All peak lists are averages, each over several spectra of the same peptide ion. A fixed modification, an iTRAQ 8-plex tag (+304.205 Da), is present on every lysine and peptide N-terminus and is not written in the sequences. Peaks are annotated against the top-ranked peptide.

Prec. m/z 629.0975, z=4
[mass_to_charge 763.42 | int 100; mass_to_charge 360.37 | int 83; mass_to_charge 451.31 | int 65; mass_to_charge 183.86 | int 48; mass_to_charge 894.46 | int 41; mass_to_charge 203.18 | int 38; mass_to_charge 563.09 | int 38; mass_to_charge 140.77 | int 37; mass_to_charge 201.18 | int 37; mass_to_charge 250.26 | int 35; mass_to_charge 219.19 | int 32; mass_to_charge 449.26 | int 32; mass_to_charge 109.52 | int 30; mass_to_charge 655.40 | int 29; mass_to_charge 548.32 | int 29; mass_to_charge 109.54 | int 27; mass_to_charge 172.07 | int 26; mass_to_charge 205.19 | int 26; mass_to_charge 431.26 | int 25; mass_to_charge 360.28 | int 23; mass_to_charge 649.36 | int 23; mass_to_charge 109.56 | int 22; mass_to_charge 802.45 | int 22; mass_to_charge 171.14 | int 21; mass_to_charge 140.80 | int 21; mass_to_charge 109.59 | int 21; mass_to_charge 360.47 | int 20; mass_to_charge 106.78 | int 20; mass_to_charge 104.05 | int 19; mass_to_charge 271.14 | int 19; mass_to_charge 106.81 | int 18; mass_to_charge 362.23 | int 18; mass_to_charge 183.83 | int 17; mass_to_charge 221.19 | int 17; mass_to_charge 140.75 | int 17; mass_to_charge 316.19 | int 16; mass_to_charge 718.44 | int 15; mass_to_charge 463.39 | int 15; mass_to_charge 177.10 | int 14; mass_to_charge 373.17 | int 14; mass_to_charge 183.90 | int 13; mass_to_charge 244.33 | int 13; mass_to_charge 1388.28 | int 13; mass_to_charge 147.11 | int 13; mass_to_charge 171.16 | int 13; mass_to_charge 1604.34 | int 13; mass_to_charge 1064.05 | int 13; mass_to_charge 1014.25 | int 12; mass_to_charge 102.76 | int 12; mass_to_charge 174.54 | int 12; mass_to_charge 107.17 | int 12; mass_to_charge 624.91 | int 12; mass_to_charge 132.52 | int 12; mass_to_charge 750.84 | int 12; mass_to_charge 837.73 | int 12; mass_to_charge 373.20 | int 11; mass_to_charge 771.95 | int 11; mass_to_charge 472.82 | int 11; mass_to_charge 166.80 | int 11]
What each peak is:
m/z 451.31: y1+ +K
m/z 655.40: y3+ +GF
m/z 802.45: y4+ +F
m/z 362.23: b1+ +G
m/z 449.26: b2+ +S
m/z 548.32: b3+ +V
m/z 649.36: b4+ +T
m/z 763.42: b5+ +N
m/z 894.46: b6+ +M
m/z 431.26: b2-H2O+
m/z 271.14: internal VGN
m/z 104.05: imm M
Ranking:
#1 GSVTNMFTSIVGNVFGFK | 99%
Formula: C101[13C]14H181N27[15N]2O31S | Explained intensity: 30% | Protein: Ribulose bisphosphate carboxylase large chain (rbcL, O03042)

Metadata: Species: Arabidopsis thaliana. Which fragmentation method? HCD.